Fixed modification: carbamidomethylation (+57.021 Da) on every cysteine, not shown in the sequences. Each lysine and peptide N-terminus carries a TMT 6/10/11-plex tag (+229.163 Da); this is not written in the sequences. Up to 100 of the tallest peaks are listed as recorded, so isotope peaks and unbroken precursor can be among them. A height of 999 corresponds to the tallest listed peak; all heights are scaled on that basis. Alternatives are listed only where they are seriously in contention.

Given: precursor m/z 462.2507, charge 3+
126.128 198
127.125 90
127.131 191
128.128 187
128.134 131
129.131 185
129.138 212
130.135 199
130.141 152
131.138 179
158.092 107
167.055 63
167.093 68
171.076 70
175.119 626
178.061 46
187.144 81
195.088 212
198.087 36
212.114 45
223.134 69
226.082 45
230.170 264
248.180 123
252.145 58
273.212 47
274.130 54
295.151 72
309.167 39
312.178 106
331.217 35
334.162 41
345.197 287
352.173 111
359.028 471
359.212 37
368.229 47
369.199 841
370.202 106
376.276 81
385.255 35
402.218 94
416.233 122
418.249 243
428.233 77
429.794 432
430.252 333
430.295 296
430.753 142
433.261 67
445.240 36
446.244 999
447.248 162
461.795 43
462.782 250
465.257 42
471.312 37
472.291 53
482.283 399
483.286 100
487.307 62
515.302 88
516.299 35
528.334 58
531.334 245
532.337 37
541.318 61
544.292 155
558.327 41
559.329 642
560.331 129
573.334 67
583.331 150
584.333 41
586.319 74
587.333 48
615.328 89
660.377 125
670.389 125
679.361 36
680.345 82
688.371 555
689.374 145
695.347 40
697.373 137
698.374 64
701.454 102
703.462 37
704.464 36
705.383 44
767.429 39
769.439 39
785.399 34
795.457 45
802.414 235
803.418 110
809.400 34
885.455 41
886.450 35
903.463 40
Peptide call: DTLENTIGHR
Est. probability: 99%
Modifications: only the fixed ones; Theoretical neutral mass: 1383.7309 Da; Mass error: -0.5 ppm; Bonds covered: 9 of 9; Protein: Enoyl-CoA delta isomerase 1, mitochondrial (ECI1, P42126)
Labelled peaks: b2 at 446.24; y3 at 369.20; b3 at 559.33; y1 at 175.12; b4 at 688.37; y4 at 482.28; b1 at 345.20; cleaved tag at 230.17; a3 at 531.33; a2 at 418.25; b5 at 802.41; tag reporter at 129.14; internal-GH at 195.09; tag reporter at 130.14; tag reporter at 126.13; tag reporter at 127.13; tag reporter at 128.13; tag reporter at 129.13; tag reporter at 131.14; b2+i at 447.25; tag reporter at 130.14; y5 at 583.33; b4+i at 689.37; y6 at 697.37; tag reporter at 128.13; b3+i at 560.33; a4 at 660.38; y3-NH3 at 352.17; b5+i at 803.42; y1-NH3 at 158.09; y2 at 312.18; y3+i at 370.20; y4+i at 483.29; tag reporter at 127.13; y6-NH3 at 680.35; b2-H2O at 428.23; y2-NH3 at 295.15; internal-GH-CO at 167.09; y6+i at 698.37; b3-H2O at 541.32; y4-NH3 at 465.26; y5+i at 584.33; b6-H2O at 885.46; b6 at 903.46; a3+i at 532.34; y6-H2O at 679.36

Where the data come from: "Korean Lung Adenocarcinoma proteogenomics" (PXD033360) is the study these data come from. Sample organism: Homo sapiens. The sample: material: lung tissue; clinical group: never-smoker lung adenocarcinoma without EGFR or ALK alteration; extract: tryptic peptides, high-pH reversed-phase fraction, global proteome; fraction: 22. Digested with trypsin. Fragmentation by HCD; spectra measured on Q Exactive.